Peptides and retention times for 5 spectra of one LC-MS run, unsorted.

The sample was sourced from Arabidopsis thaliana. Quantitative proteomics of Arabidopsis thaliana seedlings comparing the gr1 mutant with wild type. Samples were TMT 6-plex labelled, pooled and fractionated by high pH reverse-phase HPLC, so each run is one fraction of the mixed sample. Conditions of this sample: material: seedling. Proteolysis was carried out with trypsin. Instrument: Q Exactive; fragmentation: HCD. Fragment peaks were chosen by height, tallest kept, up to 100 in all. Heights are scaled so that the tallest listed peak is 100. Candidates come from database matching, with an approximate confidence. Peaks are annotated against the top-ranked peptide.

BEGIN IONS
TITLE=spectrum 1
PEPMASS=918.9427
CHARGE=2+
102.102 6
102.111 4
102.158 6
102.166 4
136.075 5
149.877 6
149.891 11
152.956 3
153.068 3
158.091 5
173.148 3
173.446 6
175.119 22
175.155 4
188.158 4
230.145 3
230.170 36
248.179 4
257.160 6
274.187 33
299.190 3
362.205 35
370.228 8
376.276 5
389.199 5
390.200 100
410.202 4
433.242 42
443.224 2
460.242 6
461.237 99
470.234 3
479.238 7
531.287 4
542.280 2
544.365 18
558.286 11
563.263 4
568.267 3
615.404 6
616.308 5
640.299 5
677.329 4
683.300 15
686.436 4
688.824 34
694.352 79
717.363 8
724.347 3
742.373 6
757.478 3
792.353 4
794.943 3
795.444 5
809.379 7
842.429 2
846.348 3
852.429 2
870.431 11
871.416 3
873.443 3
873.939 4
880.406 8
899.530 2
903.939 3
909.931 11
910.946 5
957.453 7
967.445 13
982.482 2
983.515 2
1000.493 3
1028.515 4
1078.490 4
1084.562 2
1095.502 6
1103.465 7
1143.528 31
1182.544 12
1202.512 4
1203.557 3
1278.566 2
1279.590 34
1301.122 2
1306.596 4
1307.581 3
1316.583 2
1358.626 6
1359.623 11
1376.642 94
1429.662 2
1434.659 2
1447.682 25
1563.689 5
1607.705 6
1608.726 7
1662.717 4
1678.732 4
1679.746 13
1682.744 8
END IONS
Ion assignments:
175.12 → y1
274.19 → y2
531.29 → y5
694.35 → y6
809.38 → y7
880.41 → y8
967.45 → y9
1095.50 → y10
1182.54 → y11
1279.59 → y12
640.30 → y12^2+
1376.64 → y13
688.82 → y13^2+
1447.68 → y14
724.35 → y14^2+
390.20 → b1
461.24 → b2
558.29 → b3
742.37 → b5
870.43 → b6
957.45 → b7
1143.53 → b9
1306.60 → b10
1434.66 → b12
1563.69 → b13
158.09 → y1-NH3
257.16 → y2-NH3
677.33 → y6-NH3
792.35 → y7-NH3
1078.49 → y10-NH3
1358.63 → y13-H2O
1429.66 → y14-H2O
443.22 → b2-H2O
852.43 → b6-H2O
1359.62 → b11-H2O
362.21 → a1
433.24 → a2
909.93 → prec-H2O^2+
410.20 → int. PPSQ
136.08 → immonium Y
230.17 → tag ion
Candidates, best first: {"(+229.16)-C(+57.02)APPSQSADYAGEVR": 0.99}
RT (min): 16.8

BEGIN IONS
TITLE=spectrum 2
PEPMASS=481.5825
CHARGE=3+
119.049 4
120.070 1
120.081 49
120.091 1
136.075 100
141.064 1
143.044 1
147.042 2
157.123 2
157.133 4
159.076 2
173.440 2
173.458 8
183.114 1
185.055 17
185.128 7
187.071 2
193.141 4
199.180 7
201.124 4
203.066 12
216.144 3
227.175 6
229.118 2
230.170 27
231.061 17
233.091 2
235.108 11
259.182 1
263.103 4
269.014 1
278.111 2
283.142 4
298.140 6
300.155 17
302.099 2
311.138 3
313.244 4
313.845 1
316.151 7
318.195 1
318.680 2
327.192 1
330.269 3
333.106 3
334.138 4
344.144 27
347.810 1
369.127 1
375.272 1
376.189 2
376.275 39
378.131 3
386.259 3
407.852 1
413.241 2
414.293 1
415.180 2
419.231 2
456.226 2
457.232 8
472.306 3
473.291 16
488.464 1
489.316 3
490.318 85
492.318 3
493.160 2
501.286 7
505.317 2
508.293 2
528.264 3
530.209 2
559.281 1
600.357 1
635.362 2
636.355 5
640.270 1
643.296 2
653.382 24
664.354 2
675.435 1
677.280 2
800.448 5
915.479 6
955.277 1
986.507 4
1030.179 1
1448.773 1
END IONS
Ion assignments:
376.28 → y1
490.32 → y2
653.38 → y3
327.19 → y3^2+
800.45 → y4
915.48 → y5
986.51 → y6
664.35 → y9^2+
231.06 → b2
344.14 → b3
457.23 → b4
528.26 → b5
643.30 → b6
472.31 → y2-H2O
473.29 → y2-NH3
636.36 → y3-NH3
318.68 → y3-NH3^2+
203.07 → a2
316.15 → a3
157.13 → int. LA-CO
159.08 → int. AD-CO
185.13 → int. LA
187.07 → int. AD
199.18 → int. IL-CO
201.12 → int. DI-CO
227.18 → int. IL
229.12 → int. DI
235.11 → int. DF-CO
263.10 → int. DF
278.11 → int. YN
283.14 → int. FY-CO
300.16 → int. LAD
311.14 → int. FY
334.14 → int. ADF
413.24 → int. DILA
120.08 → immonium F
136.08 → immonium Y
230.17 → tag ion
Candidates, best first: {"DDILADFYNK(+229.16)": 0.99}
RT (min): 32.4

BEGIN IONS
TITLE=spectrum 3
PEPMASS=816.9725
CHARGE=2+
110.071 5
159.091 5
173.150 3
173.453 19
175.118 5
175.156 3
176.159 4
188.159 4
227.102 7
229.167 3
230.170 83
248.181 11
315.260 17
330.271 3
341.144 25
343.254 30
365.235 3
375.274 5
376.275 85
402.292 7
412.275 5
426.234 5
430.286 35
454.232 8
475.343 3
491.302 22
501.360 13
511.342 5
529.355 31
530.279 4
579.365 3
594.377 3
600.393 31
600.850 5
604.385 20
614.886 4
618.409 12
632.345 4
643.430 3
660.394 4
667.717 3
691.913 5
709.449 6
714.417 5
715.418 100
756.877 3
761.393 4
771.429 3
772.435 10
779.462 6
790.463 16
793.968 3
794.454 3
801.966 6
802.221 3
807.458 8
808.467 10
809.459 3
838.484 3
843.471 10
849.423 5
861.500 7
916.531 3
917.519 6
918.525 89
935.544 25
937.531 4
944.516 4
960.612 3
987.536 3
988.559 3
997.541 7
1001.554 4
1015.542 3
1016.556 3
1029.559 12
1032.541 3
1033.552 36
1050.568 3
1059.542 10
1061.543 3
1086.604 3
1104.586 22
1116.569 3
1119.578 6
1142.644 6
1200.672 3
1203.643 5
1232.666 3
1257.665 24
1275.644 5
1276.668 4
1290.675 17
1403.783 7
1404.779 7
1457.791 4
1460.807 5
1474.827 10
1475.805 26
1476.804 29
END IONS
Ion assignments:
376.28 → y1
491.30 → y2
604.39 → y3
790.46 → y4
861.50 → y5
918.53 → y6
1033.55 → y7
1104.59 → y8
1203.64 → y9
1290.68 → y10
343.25 → b1
430.29 → b2
529.36 → b3
600.39 → b4
715.42 → b5
772.44 → b6
843.47 → b7
1029.56 → b8
1142.64 → b9
1257.67 → b10
1015.54 → y7-H2O
412.28 → b2-H2O
511.34 → b3-H2O
315.26 → a1
402.29 → a2
501.36 → a3
1001.55 → a8
808.47 → prec-NH3^2+
159.09 → immonium W
230.17 → tag ion
Candidates, best first: {"(+229.16)-LSVAN(+0.98)GAWIDK(+229.16)": 0.99}
RT (min): 29.0

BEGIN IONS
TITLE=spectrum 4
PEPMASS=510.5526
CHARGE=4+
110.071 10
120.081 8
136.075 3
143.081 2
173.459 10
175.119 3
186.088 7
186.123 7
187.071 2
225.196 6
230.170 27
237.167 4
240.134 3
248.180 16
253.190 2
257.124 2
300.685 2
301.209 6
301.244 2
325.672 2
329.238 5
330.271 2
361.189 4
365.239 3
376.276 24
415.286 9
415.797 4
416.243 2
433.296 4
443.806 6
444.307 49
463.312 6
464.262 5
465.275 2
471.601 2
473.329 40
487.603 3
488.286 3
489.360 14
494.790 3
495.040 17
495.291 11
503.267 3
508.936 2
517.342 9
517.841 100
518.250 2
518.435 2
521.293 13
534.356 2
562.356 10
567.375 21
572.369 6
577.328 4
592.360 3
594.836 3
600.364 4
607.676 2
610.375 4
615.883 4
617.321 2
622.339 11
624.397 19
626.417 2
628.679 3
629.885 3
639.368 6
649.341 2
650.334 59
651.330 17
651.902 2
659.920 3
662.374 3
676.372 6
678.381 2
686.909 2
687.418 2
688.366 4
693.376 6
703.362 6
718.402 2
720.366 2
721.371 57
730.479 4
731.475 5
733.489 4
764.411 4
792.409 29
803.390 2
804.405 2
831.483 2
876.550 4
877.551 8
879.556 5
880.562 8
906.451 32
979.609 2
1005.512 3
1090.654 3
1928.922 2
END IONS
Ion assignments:
376.28 → y1
473.33 → y2
237.17 → y2^2+
415.80 → y3^2+
444.31 → y4^2+
517.84 → y5^2+
567.38 → y6^2+
624.40 → y7^2+
659.92 → y8^2+
301.21 → b1
521.29 → b3
650.33 → b4
721.37 → b5
792.41 → b6
906.45 → b7
1005.51 → b8
615.88 → y7-NH3^2+
703.36 → b5-H2O
622.34 → a4
693.38 → a5
764.41 → a6
143.08 → int. AA
186.09 → int. AN
187.07 → int. GE
257.12 → int. AAN
361.19 → int. NVF
415.29 → int. GK(+229.16)
562.36 → int. FGK(+229.16)
120.08 → immonium F
136.08 → immonium Y
230.17 → tag ion
Candidates, best first: {"(+229.16)-AYGEAANVFGK(+229.16)PK(+229.16)": 0.99}
RT (min): 23.3

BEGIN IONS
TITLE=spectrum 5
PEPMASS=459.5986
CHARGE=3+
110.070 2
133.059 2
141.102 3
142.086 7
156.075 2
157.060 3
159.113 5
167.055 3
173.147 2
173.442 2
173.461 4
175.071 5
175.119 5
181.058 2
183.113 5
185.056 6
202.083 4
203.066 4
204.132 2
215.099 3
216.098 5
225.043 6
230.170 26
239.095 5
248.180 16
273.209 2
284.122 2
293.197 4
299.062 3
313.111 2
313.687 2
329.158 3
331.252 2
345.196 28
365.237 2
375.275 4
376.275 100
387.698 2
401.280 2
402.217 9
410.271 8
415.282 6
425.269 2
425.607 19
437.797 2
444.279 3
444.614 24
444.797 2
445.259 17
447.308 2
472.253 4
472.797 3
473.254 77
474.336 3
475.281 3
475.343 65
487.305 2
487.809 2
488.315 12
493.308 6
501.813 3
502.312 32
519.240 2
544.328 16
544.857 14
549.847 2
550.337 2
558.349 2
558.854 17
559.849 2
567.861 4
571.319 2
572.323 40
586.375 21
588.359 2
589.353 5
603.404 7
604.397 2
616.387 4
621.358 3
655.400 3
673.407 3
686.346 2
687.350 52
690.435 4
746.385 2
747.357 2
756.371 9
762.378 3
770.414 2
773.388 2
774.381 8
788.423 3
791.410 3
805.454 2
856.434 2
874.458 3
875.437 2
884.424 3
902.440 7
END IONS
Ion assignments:
376.28 → y1
475.34 → y2
603.40 → y3
690.44 → y4
805.45 → y5
345.20 → b1
402.22 → b2
473.25 → b3
572.32 → b4
687.35 → b5
774.38 → b6
902.44 → b7
586.38 → y3-NH3
673.41 → y4-NH3
756.37 → b6-H2O
884.42 → b7-H2O
445.26 → a3
544.33 → a4
746.39 → a6
175.07 → int. DS-CO
185.06 → int. DS-H2O
203.07 → int. DS
216.10 → int. SQ
230.17 → tag ion
Candidates, best first: {"(+229.16)-N(+0.98)GAVDSQVK(+229.16)": 0.99}
RT (min): 15.3